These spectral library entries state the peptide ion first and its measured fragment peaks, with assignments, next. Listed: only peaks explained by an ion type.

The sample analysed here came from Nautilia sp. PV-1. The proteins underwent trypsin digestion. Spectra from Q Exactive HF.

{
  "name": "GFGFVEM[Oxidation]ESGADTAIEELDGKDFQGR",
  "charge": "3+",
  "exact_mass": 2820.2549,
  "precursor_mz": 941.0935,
  "peaks": [[120.0805,44,"immonium F"],[177.1020,35,"a2"],[205.0968,51,"b2"],[262.1180,67,"b3"],[381.1909,52,"a4"],[404.2075,31,"y7++"],[409.1857,16,"b4"],[461.7215,15,"y8++"],[480.2581,15,"a5"],[507.2643,18,"y4"],[508.2566,11,"b5"],[622.2911,37,"y5"],[750.3908,10,"y6"],[789.8883,19,"y14++"],[807.4106,63,"y7"],[847.4042,13,"y15++"],[882.9146,12,"y16++"],[911.4292,18,"y17++"],[911.9310,33,"y17++ 13C"],[922.4335,100,"y8"],[954.9456,15,"y18++"],[1019.4706,16,"y19++"],[1035.5166,18,"y9"],[1060.9880,12,"y20-CH4SO++"],[1092.9829,11,"y20++"],[1157.5011,19,"y21++"],[1164.5598,15,"y10"],[1293.6024,52,"y11"],[1406.6854,13,"y12"]]
}
Est. probability: 0.99

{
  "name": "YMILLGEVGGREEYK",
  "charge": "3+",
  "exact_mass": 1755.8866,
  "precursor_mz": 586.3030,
  "peaks": [[129.1021,12,"y1-H2O"],[130.0862,6,"y1-NH3"],[136.0754,64,"immonium Y"],[147.1126,13,"y1"],[159.0762,4,"int GE-CO"],[171.1120,5,"int LG"],[187.0710,6,"int GE"],[199.1799,44,"int IL-CO"],[217.1365,14,"int MI-CO"],[227.1745,35,"int IL"],[245.1317,4,"int MI"],[267.1153,100,"a2"],[295.1103,45,"b2"],[300.1550,7,"int LGE"],[310.1754,23,"y2"],[408.1945,12,"b3"],[413.2373,4,"int LLGE"],[533.7601,4,"y9++"],[562.2712,46,"y10++"],[618.8127,61,"y11++"],[675.3549,32,"y12++"],[731.8955,31,"y13++"],[781.3855,6,"y6"],[838.4030,36,"y7"],[937.4705,20,"y8"],[1066.5116,5,"y9"],[1106.5144,5,"y10-NH3"],[1123.5366,50,"y10"],[1236.6168,27,"y11"]]
}
Est. probability: 0.99

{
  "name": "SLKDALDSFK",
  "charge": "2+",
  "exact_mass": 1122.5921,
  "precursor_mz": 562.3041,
  "peaks": [[120.0809,40,"immonium F"],[129.1023,100,"y1-H2O"],[130.0863,28,"y1-NH3"],[147.1127,27,"y1"],[173.1284,99,"a2"],[294.1809,13,"y2"],[381.2131,30,"y3"],[444.2443,7,"b4"],[462.2449,42,"y8++"],[515.2814,7,"b5"],[609.3256,8,"y5"],[680.3607,11,"y6"],[795.3867,83,"y7"],[923.4802,41,"y8"]]
}
Est. probability: 0.99

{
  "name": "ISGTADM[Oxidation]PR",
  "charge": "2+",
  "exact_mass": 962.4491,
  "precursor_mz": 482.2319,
  "peaks": [[173.1282,52,"a2"],[175.1186,7,"y1"],[183.1129,5,"b2-H2O"],[201.1228,30,"b2"],[240.1338,7,"b3-H2O"],[255.1443,13,"y2-NH3"],[272.1713,13,"y2"],[344.6572,4,"y6-H2O++"],[355.2086,23,"y3-CH4SO"],[373.1684,6,"y7-H2O++"],[419.2063,21,"y3"],[470.2346,5,"y4-CH4SO"],[534.2285,23,"y4"],[541.2706,20,"y5-CH4SO"],[605.2692,21,"y5"],[642.3184,8,"y6-CH4SO"],[699.3400,72,"y7-CH4SO"],[706.3155,4,"y6"],[763.3373,52,"y7"],[786.3713,100,"y8-CH4SO"],[832.3571,15,"y8-H2O"],[850.3698,71,"y8"]]
}
Est. probability: 0.99